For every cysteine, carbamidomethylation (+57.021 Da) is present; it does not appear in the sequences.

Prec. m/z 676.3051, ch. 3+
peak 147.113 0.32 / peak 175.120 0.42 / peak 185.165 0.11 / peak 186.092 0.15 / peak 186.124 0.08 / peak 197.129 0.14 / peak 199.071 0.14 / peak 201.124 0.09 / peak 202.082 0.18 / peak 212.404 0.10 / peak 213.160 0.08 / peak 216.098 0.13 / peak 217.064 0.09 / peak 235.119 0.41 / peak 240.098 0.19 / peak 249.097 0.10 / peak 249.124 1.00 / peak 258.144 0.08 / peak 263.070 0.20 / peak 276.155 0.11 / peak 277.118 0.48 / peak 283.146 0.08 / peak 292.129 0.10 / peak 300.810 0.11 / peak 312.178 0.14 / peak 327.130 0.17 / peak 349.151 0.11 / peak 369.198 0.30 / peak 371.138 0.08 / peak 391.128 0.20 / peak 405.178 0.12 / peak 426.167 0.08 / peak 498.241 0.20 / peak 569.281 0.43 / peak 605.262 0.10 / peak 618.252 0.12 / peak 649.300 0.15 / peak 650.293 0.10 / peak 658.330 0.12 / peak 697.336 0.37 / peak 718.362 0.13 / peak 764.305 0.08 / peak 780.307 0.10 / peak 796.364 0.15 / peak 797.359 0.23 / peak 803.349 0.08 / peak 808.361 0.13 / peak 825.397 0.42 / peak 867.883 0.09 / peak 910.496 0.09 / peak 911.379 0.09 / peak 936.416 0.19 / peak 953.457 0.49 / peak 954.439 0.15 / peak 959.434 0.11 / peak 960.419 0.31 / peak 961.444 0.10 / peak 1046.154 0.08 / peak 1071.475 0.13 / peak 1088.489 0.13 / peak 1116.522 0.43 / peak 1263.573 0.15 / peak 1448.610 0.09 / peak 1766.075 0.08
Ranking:
* FEQSASNFYQQQAEGHR, 0.99
Elemental formula: C87H123N27O30; Calculated monoisotopic mass: 2025.8929 Da; Matched intensity: 51%
Assignments:
peak 147.113 0.32 unassigned / peak 175.120 0.42 y1 / peak 185.165 0.11 unassigned / peak 186.092 0.15 unassigned / peak 186.124 0.08 unassigned / peak 197.129 0.14 unassigned / peak 199.071 0.14 unassigned / peak 201.124 0.09 unassigned / peak 202.082 0.18 internal SN / peak 212.404 0.10 unassigned / peak 213.160 0.08 unassigned / peak 216.098 0.13 internal QS / peak 217.064 0.09 unassigned / peak 235.119 0.41 unassigned / peak 240.098 0.19 unassigned / peak 249.097 0.10 unassigned / peak 249.124 1.00 a2 / peak 258.144 0.08 unassigned / peak 263.070 0.20 unassigned / peak 276.155 0.11 unassigned / peak 277.118 0.48 b2 / peak 283.146 0.08 unassigned / peak 292.129 0.10 internal YQ / peak 300.810 0.11 unassigned / peak 312.178 0.14 y2 / peak 327.130 0.17 unassigned / peak 349.151 0.11 internal SNF / peak 369.198 0.30 y3 / peak 371.138 0.08 unassigned / peak 391.128 0.20 unassigned / peak 405.178 0.12 b3 / peak 426.167 0.08 unassigned / peak 498.241 0.20 y4 / peak 569.281 0.43 y5 / peak 605.262 0.10 unassigned / peak 618.252 0.12 unassigned / peak 649.300 0.15 unassigned / peak 650.293 0.10 unassigned / peak 658.330 0.12 unassigned / peak 697.336 0.37 y6 / peak 718.362 0.13 unassigned / peak 764.305 0.08 unassigned / peak 780.307 0.10 unassigned / peak 796.364 0.15 unassigned / peak 797.359 0.23 unassigned / peak 803.349 0.08 y14-NH3++ / peak 808.361 0.13 y7-NH3 / peak 825.397 0.42 y7 / peak 867.883 0.09 unassigned / peak 910.496 0.09 unassigned / peak 911.379 0.09 b8 / peak 936.416 0.19 y8-NH3 / peak 953.457 0.49 y8 / peak 954.439 0.15 unassigned / peak 959.434 0.11 unassigned / peak 960.419 0.31 unassigned / peak 961.444 0.10 unassigned / peak 1046.154 0.08 unassigned / peak 1071.475 0.13 unassigned / peak 1088.489 0.13 unassigned / peak 1116.522 0.43 y9 / peak 1263.573 0.15 y10 / peak 1448.610 0.09 unassigned / peak 1766.075 0.08 unassigned

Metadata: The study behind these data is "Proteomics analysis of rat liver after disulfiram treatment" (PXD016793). Origin (species): Rattus norvegicus. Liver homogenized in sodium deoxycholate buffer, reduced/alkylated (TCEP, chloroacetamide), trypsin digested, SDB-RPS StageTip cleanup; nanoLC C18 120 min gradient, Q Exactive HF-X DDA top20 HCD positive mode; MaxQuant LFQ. Digestion protease: trypsin. Peptide fragmentation: HCD.